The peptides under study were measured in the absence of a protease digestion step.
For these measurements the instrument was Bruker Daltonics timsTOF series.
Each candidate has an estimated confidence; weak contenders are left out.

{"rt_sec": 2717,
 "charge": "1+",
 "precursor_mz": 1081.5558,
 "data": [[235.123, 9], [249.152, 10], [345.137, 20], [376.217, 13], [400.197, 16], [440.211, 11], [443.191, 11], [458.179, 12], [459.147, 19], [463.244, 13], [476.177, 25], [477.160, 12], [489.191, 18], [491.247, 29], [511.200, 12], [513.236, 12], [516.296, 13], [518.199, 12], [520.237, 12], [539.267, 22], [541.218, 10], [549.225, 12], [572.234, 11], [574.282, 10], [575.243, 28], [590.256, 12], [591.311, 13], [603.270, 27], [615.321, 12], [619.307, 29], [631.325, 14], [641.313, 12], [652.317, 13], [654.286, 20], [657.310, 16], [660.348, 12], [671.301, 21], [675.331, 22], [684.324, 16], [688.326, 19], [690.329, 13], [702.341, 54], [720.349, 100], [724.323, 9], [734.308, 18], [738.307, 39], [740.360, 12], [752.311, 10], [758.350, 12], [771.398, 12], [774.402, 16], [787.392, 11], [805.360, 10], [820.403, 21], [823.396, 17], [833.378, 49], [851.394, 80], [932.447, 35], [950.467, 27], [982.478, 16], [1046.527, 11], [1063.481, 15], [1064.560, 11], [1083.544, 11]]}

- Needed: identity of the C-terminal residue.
  Leucine or isoleucine, L/I.

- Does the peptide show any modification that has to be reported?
  No.

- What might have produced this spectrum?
  VYIDQTMVL [99%]

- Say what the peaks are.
  b6+ 720.349
b7+ 851.394
b6-H2O+ 702.341
b7-H2O+ 833.378
b8-H2O+ 932.447
b5+ 619.307
b4+ 491.247
b8+ 950.467
internal DQTM 476.177
internal DQT 345.137
y6-H2O+ 688.326
a7+ 823.396
y8+ 982.478
b3+ 376.217
y5+ 591.311
y4+ 463.244
internal YIDQ 520.237
precursor-NH3+ 1064.560
y5-NH3+ 574.282